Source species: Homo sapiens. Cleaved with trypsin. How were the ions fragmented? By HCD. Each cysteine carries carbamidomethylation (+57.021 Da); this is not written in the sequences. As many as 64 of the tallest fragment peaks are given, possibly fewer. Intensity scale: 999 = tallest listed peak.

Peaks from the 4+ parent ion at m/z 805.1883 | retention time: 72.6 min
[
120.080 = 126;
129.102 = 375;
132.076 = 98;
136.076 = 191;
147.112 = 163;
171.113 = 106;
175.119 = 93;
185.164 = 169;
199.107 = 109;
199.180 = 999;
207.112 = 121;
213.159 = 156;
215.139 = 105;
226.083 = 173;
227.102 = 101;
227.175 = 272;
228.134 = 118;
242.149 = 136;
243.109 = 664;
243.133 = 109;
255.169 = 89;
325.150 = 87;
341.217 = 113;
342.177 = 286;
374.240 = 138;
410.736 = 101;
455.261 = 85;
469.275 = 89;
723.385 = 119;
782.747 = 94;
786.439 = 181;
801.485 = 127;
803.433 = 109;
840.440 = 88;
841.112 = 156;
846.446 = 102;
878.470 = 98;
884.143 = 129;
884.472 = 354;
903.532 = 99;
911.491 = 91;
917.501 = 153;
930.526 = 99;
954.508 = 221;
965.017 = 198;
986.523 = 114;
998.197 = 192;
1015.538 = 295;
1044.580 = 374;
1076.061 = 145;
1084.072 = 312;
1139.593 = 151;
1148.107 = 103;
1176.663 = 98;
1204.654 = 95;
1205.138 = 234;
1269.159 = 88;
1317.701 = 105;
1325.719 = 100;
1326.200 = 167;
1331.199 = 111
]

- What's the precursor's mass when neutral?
  By the relation M = (m/z − 1.00728) × 4, M is 3216.724 Da.

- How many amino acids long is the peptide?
  Its length is 28 residues.

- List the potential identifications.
  1. LINQVLELQHTLEDLSARVDAVKEENLK: near certain, 99%

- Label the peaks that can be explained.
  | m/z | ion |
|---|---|
| 129.10 | y1-H2O |
| 147.11 | y1 |
| 199.18 | a2 |
| 227.18 | b2 |
| 341.22 | b3 |
| 342.18 | int(NQV) |
| 374.24 | y3 |
| 455.26 | int(INQV) |
| 469.28 | b4 |
| 786.44 | y14++ |
| 803.43 | y21+++ |
| 846.45 | y22+++ |
| 884.14 | y23+++ |
| 884.47 | y23+++ isotope |
| 930.53 | y8 |
| 965.02 | y17++ |
| 1015.54 | y18++ |
| 1084.07 | y19++ |
| 1139.59 | y20-NH3++ |
| 1148.11 | y20++ |
| 1204.65 | y21++ |
| 1269.16 | y22++ |
| 1325.72 | y23++ |

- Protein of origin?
  Short coiled-coil protein (SCOC, Q9UIL1), residues 100 to 127.

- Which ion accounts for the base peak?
  The annotation at m/z 199.180 is a2, which stands for the first 2 residues (LI), charge 1+, minus CO.